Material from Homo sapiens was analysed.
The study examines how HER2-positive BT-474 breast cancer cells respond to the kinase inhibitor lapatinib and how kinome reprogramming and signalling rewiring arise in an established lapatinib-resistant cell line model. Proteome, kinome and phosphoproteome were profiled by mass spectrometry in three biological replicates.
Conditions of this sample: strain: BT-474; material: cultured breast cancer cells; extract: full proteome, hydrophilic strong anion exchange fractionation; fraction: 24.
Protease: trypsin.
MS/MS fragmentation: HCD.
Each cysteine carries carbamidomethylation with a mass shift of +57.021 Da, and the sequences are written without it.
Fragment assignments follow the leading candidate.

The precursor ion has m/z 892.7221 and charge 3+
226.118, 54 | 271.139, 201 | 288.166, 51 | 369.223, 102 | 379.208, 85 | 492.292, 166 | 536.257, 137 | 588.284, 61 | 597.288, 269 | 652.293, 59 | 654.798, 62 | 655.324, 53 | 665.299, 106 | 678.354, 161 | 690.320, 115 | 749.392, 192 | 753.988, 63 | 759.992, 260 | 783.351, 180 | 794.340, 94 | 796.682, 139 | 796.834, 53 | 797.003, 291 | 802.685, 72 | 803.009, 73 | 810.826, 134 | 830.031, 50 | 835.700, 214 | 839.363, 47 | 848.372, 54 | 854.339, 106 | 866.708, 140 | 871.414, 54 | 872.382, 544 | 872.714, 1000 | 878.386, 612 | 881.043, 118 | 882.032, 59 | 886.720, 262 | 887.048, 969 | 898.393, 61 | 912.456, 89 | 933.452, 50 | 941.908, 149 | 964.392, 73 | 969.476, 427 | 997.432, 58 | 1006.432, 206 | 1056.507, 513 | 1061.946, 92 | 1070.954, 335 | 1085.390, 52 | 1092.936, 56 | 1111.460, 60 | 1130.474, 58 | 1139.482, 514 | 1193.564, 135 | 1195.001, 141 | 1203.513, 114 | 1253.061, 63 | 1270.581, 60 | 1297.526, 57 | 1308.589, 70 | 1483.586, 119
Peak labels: 271.139 -> b2; 379.208 -> y3; 492.292 -> y4; 536.257 -> b4; 588.284 -> y11-H2O++; 597.288 -> y11++; 654.798 -> y12++; 665.299 -> b5; 678.354 -> y6; 690.320 -> y13++; 749.392 -> y7; 759.992 -> y21+++; 783.351 -> y15++; 794.340 -> b6; 810.826 -> b14++; 835.700 -> y23+++; 839.363 -> y16-NH3++; 854.339 -> b15++; 886.720 -> precursor-H2O+++; 887.048 -> precursor-NH3+++; 898.393 -> y17++; 912.456 -> y8; 941.908 -> y18++; 964.392 -> b17++; 969.476 -> y9; 997.432 -> y19-H2O++; 1006.432 -> y19++; 1056.507 -> y10; 1061.946 -> y20-H2O++; 1070.954 -> y20++; 1092.936 -> b20++; 1111.460 -> b9; 1130.474 -> y21-H2O++; 1139.482 -> y21++; 1193.564 -> y11; 1195.001 -> y22-NH3++; 1203.513 -> y22++; 1297.526 -> b11; 1308.589 -> y12; 1483.586 -> b13
Potential peptides:
1. (carb)-QVQHEESTEGEADHSGYAGELGFR: confident
Modified residues: carbamylation on the N-terminus
Molecular formula: C111H162N34O44
Matched intensity: 65%
Cleavages seen: 18 of 23
Protein match: Ubiquitin recognition factor in ER-associated degradation protein 1 (UFD1, Q92890)
Observed mass: 2675.144 Da